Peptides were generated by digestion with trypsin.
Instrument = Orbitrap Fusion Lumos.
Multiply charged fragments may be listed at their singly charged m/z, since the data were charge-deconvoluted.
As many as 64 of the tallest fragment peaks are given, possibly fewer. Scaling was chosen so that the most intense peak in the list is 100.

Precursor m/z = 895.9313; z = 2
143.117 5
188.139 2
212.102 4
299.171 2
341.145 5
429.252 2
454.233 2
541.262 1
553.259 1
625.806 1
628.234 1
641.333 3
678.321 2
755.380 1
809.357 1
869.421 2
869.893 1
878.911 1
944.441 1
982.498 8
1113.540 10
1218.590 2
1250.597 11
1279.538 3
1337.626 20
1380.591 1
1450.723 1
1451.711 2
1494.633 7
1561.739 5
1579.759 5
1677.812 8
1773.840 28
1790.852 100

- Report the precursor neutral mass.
  1789.848 Da, obtained as 2 × (m/z − 1.00728).

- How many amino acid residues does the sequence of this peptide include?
  Residue count: 15.

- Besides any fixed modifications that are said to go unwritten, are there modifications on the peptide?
  Yes, the peptide bears a heavy SILAC label on R15.

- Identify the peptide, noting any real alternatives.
  NPEISHMLNNPDIMR(+10.01)
Confidence: confident, 99%
Close rivals: nothing close

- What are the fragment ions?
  {"429.252": "y3 +IMR(+10.01)", "641.333": "y5 +PD", "755.380": "y6 +N", "869.421": "y7 +N", "982.498": "y8 +L", "1113.540": "y9 +M", "1250.597": "y10 +H", "625.806": "y10²⁺", "1337.626": "y11 +S", "1450.723": "y12 +I", "1579.759": "y13 +E", "212.102": "b2 +NP", "341.145": "b3 +E", "454.233": "b4 +I", "541.262": "b5 +S", "678.321": "b6 +H", "809.357": "b7 +M", "1561.739": "y13-H2O", "1790.852": "parent"}

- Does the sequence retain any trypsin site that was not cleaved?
  There are none.